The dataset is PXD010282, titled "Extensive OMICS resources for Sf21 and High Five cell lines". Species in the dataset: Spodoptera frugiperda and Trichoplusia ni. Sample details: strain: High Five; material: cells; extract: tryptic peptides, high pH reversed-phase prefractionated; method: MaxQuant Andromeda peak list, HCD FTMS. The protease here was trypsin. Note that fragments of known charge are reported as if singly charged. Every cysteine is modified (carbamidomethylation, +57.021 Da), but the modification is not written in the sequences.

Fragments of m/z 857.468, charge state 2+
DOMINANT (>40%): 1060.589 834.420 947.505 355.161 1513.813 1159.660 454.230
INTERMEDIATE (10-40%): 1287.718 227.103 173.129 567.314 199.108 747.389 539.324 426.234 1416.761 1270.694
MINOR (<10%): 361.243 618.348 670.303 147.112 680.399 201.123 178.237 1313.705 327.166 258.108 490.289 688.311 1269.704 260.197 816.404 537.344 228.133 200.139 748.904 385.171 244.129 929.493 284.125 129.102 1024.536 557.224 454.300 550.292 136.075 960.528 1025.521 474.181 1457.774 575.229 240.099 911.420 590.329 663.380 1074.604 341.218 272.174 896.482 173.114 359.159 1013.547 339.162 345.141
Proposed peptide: TVPEQVLISEQETLK
Certainty: 99%
Runners-up: none close
Cleavages seen: 13 of 14
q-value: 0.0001
Precursor neutral mass: 1712.921 Da
Peak assignments: {"147.11": "y1", "260.20": "y2", "361.24": "y3", "490.29": "y4", "618.35": "y5", "747.39": "y6", "834.42": "y7", "947.51": "y8", "1060.59": "y9", "1159.66": "y10", "1287.72": "y11", "1416.76": "y12", "1513.81": "y13", "201.12": "b2", "129.10": "y1-H2O", "816.40": "y7-H2O", "929.49": "y8-H2O", "1269.70": "y11-H2O", "1270.69": "y11-NH3", "173.13": "a2", "199.11": "PE-CO internal", "200.14": "QV-CO internal", "227.10": "PE internal", "228.13": "QV internal", "240.10": "EQ-H2O internal", "258.11": "EQ internal", "341.22": "QVL internal", "345.14": "SEQ internal", "355.16": "PEQ internal", "359.16": "QET internal", "454.23": "VPEQ internal", "454.30": "QVLI internal", "474.18": "SEQE internal", "567.31": "PEQVL internal", "680.40": "PEQVLI internal"}